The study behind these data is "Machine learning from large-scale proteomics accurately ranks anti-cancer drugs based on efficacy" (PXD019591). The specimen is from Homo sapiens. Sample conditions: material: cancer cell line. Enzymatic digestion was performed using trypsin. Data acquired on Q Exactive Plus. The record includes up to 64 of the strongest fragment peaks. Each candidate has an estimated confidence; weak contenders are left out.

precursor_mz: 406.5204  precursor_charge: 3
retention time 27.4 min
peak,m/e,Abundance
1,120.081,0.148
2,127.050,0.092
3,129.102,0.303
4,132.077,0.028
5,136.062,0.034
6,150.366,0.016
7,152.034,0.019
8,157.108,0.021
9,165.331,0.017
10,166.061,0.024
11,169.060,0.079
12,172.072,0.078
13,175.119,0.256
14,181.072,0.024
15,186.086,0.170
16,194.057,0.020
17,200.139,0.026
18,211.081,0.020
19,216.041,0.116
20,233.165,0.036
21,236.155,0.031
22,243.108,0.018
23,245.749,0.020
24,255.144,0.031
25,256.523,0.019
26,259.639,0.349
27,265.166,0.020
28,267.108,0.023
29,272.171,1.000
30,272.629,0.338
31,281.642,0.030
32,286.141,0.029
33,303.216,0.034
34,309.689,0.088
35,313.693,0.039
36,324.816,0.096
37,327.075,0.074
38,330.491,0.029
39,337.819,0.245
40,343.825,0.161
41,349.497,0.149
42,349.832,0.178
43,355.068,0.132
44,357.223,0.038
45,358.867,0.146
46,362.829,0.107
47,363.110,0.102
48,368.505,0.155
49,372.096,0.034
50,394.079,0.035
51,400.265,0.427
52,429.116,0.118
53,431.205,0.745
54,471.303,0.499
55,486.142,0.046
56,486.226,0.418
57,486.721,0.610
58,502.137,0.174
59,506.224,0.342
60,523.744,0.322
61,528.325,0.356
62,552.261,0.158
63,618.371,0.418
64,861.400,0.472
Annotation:
  175.119 y1 +R
  272.171 y2 +P
  400.265 y3 +K
  471.303 y4 +A
  236.155 y4++
  618.371 y5 +F
  309.689 y5++
  861.400 y6 +Y(+79.97)
  431.205 y6++
  523.744 y8++ +GQ
  349.497 y8+++
  368.505 y9+++ +G
  172.072 b3 +GGG
  157.108 y1-H2O
  255.144 y2-NH3
  486.721 y7-NH3++
  211.081 b4-H2O
  186.086 int. GQ
  200.139 int. AK
  243.108 int. GGQ
  372.096 int. QY(+79.97)
  429.116 int. GQY(+79.97)
  120.081 Imm-F
  216.041 Imm-Y(ph)
  349.832 y8+++ M+1
Likeliest peptide: GGGGQY(+79.97)FAKPR, probability 99%
Formula: C51H77N16O17P | Intensity explained: 59% | Termini: one end was not made by the enzyme